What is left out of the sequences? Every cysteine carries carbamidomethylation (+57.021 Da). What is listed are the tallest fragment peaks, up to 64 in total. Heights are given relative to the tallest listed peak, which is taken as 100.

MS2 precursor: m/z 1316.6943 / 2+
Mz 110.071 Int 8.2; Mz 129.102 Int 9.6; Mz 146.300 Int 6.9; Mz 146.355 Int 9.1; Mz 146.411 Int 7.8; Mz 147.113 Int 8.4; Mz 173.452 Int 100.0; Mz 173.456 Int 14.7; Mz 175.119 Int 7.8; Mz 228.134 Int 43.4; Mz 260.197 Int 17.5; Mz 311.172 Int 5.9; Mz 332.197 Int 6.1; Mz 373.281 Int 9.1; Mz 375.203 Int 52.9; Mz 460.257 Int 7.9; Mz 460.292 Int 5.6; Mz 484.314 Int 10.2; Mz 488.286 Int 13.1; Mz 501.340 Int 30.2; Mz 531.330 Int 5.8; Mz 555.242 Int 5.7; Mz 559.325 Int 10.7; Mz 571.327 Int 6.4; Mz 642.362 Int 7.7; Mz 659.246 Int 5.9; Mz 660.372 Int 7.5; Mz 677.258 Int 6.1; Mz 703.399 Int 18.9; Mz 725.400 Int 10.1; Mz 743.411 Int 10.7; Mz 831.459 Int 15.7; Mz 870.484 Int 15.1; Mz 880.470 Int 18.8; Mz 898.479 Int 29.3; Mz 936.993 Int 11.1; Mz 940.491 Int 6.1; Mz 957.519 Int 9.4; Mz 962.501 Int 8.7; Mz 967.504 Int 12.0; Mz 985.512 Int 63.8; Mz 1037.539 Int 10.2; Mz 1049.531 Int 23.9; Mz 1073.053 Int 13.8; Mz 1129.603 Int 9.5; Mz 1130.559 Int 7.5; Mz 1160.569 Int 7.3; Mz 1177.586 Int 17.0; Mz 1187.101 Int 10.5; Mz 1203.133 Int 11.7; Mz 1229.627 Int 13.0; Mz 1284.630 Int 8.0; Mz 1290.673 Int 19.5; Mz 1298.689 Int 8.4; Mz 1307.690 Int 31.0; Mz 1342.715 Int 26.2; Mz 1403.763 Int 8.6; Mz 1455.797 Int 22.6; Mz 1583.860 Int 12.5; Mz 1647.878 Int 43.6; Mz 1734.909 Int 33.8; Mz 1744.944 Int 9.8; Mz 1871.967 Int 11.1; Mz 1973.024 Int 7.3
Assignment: VQFIATTHSPFIIQSMQSDQIIK
Confidence: 0.99
Mods: none; Calculated monoisotopic mass: 2631.3731 Da; Error: +0.4 ppm; Bond coverage: 19 of 22; Protein match: ATP binding protein (SMUL_2548, A0AA86AMX1); Location: 321-343; Protein's organism: Sulfurospirillum multivorans; Observed mass: 2631.374 Da
Ion assignments:
985.512,b9
375.203,b3
1647.878,y14
228.134,b2
1734.909,y15
1307.690,precursor-H2O²⁺
501.340,y4
898.479,b8
1342.715,b12
1049.531,y9
1455.797,b13
1290.673,y11
703.399,y6
880.470,b8-H2O
260.197,y2
1177.586,y10
831.459,y7
870.484,a8
1073.053,y19²⁺
488.286,b4
1229.627,b11
1583.860,b14
967.504,b9-H2O
1203.133,y21²⁺
1871.967,y16
743.411,b7-H2O
559.325,b5
1187.101,b21²⁺
484.314,y4-NH3
1037.539,y18²⁺
129.102,y1-H2O
1129.603,y20²⁺
957.519,a9
373.281,y3
962.501,y8
1403.763,y12
147.113,y1
110.071,imm H
460.257,int(QFIA)
642.362,b6-H2O
1130.559,b20²⁺
660.372,b6
1160.569,y10-NH3
1973.024,y17
332.197,int(FIA)
531.330,a5
460.292,a4

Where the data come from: Species in the dataset: Sulfurospirillum multivorans and Sulfurospirillum cavolei NBRC 109482. Sample conditions: material: cells; extract: crude extract, short SDS gel cleanup. Proteins were proteolysed with trypsin. Mass spectrometer: Orbitrap Fusion. Fragmentation method: HCD.